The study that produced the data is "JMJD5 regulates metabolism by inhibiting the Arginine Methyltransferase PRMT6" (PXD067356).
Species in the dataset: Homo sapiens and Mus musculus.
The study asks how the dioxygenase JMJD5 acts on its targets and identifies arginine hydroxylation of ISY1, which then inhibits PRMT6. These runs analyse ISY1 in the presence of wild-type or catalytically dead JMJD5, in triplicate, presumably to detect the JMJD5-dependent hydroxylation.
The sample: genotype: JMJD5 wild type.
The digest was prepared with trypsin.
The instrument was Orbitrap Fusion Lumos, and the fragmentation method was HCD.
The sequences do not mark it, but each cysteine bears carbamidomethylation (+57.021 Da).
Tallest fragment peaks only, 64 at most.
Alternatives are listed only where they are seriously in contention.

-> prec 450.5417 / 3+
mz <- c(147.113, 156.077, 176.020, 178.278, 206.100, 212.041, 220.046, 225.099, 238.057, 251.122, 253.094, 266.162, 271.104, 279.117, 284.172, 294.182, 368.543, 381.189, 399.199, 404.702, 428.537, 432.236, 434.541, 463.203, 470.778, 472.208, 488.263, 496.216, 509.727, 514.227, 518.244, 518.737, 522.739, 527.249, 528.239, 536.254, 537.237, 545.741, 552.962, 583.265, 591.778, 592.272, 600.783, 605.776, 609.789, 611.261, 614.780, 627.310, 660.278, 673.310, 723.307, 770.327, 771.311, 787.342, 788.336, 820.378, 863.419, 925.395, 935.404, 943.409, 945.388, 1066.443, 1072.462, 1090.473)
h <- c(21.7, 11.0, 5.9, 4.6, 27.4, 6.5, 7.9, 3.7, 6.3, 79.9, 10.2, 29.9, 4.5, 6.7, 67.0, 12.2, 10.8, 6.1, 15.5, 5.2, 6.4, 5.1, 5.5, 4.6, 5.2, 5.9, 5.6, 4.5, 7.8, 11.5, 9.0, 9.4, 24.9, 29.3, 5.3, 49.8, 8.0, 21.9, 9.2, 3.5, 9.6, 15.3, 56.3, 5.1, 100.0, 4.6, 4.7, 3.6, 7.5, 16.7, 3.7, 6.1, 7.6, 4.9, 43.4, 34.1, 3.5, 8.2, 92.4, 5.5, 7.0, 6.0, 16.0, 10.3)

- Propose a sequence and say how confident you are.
  MFQRCLDDHK
Probability: 0.99

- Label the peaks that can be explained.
  y1 147.113, internal DH-CO 225.099, a2 251.122, internal DH 253.094, y2-H2O 266.162, b2 279.117, y2 284.172, y3-H2O 381.189, y3 399.199, internal FQR 432.236, y4-H2O 496.216, y4 514.227, y8-H2O 2+ 527.249, y8 2+ 536.254, y9-H2O 2+ 600.783, y9 2+ 609.789, y5 627.310, b5 723.307, y6 787.342, b8 1066.443

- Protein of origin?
  26S proteasome non-ATPase regulatory subunit 1 (PSMD1, Q99460, Homo sapiens), residues 137 to 146 (shared; other genes: 1).

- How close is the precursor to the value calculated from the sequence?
  Calculated m/z 450.5412 implies an error of +1.2 ppm.